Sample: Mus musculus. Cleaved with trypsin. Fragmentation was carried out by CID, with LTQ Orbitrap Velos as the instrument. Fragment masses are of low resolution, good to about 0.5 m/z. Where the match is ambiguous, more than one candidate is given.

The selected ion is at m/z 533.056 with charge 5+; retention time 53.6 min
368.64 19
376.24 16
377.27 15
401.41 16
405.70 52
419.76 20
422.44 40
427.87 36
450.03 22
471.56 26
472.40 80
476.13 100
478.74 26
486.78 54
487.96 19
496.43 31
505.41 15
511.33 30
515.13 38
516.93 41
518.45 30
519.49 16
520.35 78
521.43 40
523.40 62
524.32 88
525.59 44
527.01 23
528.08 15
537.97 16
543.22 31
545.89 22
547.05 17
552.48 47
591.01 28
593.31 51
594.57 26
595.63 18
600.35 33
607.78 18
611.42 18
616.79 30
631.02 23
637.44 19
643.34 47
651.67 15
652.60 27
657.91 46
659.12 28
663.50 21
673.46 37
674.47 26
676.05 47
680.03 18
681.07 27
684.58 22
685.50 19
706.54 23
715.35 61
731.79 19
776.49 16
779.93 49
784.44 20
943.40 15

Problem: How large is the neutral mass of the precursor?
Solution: First m/z − 1.00728, then × 5: 2660.244 Da.

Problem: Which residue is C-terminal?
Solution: Arginine (R)

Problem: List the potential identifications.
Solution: {"(tmt)-M(ox)HDC(nem)DINDDEFLHLPAHLR": 0.99}

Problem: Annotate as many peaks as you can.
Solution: 496.43 is y4 | 593.31 is y5 +P | 552.48 is y9(2+) | 616.79 is y10(2+) +E | 731.79 is y12(2+) +DD | 486.78 is b5(2+) | 543.22 is b6(2+) +I | 600.35 is b7(2+) +N | 657.91 is b8(2+) +D | 715.35 is b9(2+) +D | 779.93 is b10(2+) +E | 706.54 is y6 or b9-H2O(2+)

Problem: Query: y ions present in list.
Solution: y4, y5, y9, y10 and y12.

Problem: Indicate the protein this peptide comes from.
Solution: Mitochondrial import inner membrane translocase subunit Tim29 (Timm29, Q8BGX2), residues 185 to 203.

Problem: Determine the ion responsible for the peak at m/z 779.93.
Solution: The m/z 779.93 peak is b10(2+), meaning the first 10 residues (MHDCDINDDE), charge 2+.